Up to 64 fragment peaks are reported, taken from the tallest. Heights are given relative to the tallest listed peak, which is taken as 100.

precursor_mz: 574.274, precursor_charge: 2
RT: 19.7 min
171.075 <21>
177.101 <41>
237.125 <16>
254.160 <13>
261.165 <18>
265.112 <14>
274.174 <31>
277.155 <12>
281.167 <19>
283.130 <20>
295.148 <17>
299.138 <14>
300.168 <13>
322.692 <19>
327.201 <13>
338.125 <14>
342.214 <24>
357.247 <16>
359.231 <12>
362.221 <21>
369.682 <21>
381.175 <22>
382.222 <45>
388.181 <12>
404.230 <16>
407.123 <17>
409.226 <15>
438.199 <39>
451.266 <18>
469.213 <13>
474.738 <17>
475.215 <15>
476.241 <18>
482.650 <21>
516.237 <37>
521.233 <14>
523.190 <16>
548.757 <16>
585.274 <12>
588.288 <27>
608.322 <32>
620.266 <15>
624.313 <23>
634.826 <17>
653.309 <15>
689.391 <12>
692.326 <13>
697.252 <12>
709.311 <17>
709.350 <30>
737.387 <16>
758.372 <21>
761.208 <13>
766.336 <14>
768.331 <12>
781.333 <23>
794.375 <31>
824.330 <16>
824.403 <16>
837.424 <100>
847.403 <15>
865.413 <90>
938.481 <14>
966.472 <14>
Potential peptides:
* RPQPEEGATY, probability 98%
Modified residues: none
Formula: C49H74N14O18
Matched intensity: 30%
Source protein: Cytosolic 10-formyltetrahydrofolate dehydrogenase (Aldh1l1, Q8R0Y6)
Location: 191-200
Species: Mus musculus
Observed mass: 1146.533 Da
Cleavage: one end was not made by the enzyme
Stretches of unproven order: R1-P2, P4-E5, E6-G7
Peak annotations:
254.160 b2
283.130 y2
382.222 b3
474.738 b9-H2O²⁺
475.215 b9-NH3²⁺
608.322 b5
766.336 y7
794.375 b7
837.424 a8
847.403 b8-H2O
865.413 b8
966.472 b9

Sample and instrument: The sample was obtained from Mus musculus. The study characterizes the matrisome of mouse liver and kidney extracellular matrix scaffolds produced by a perfusion-based whole organ decellularization protocol. Decellularized liver scaffolds (ten, with technical replicates for five) and decellularized kidney pairs (three) were analysed by label-free shotgun proteomics to compare tissue-specific matrisome composition. Digested with trypsin. The experiment used impact II as its mass spectrometer.